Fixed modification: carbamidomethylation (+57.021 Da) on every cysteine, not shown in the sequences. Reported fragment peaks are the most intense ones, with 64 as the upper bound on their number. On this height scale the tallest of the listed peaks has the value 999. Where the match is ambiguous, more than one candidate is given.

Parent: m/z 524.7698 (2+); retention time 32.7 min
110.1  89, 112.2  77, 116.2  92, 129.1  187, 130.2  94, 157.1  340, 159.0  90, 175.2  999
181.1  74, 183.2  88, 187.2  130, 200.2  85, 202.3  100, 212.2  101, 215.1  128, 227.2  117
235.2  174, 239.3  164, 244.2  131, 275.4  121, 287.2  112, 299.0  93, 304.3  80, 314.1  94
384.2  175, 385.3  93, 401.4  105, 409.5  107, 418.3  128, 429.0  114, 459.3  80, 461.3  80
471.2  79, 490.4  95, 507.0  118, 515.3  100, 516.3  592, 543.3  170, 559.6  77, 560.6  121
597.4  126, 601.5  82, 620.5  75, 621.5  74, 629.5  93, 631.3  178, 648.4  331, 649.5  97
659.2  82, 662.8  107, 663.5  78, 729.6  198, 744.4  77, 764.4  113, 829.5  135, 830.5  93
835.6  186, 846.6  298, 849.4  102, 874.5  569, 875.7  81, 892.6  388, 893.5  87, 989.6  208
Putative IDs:
#1 RYWAAPER, 0.99
Matched intensity: 42%
Backbone bonds with an ion: 6 of 7
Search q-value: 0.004
From protein: Bifunctional protein GlmU (glmU, Q9RW61)
Residues: 457-464
Species: Deinococcus radiodurans
Residues the ladder does not order: none
Peak annotations:
110.1  89 unassigned, 112.2  77 unassigned, 116.2  92 unassigned, 129.1  187 a1, 130.2  94 unassigned, 157.1  340 y1-H2O, 159.0  90 W immonium, 175.2  999 y1
181.1  74 unassigned, 183.2  88 unassigned, 187.2  130 unassigned, 200.2  85 unassigned, 202.3  100 unassigned, 212.2  101 unassigned, 215.1  128 unassigned, 227.2  117 unassigned
235.2  174 unassigned, 239.3  164 unassigned, 244.2  131 unassigned, 275.4  121 unassigned, 287.2  112 y2-NH3, 299.0  93 unassigned, 304.3  80 y2, 314.1  94 unassigned
384.2  175 unassigned, 385.3  93 unassigned, 401.4  105 y3, 409.5  107 unassigned, 418.3  128 unassigned, 429.0  114 unassigned, 459.3  80 unassigned, 461.3  80 unassigned
471.2  79 unassigned, 490.4  95 unassigned, 507.0  118 unassigned, 515.3  100 unassigned, 516.3  592 unassigned, 543.3  170 y5, 559.6  77 b4-H2O, 560.6  121 unassigned
597.4  126 unassigned, 601.5  82 unassigned, 620.5  75 a5, 621.5  74 unassigned, 629.5  93 unassigned, 631.3  178 b5-NH3, 648.4  331 b5, 649.5  97 b5 13C
659.2  82 unassigned, 662.8  107 unassigned, 663.5  78 unassigned, 729.6  198 y6, 744.4  77 unassigned, 764.4  113 unassigned, 829.5  135 unassigned, 830.5  93 unassigned
835.6  186 unassigned, 846.6  298 unassigned, 849.4  102 unassigned, 874.5  569 b7, 875.7  81 b7 13C, 892.6  388 y7, 893.5  87 y7 13C, 989.6  208 unassigned

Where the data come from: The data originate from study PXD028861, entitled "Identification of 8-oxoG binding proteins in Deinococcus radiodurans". In terms of species, the sample is from Deinococcus radiodurans R1 = ATCC 13939 = DSM 20539. Conditions of this sample: strain: R1 (ATCC 13939); material: whole-cell lysate; genotype: wild type; treatment: 8-oxoG-modified RNA bait; medium: TGY; time: harvested at OD600 0.8; extract: RNA affinity pull-down eluate. Digested with trypsin. MS2 fragmentation method: HCD. Fragment tolerance: 0.5 m/z.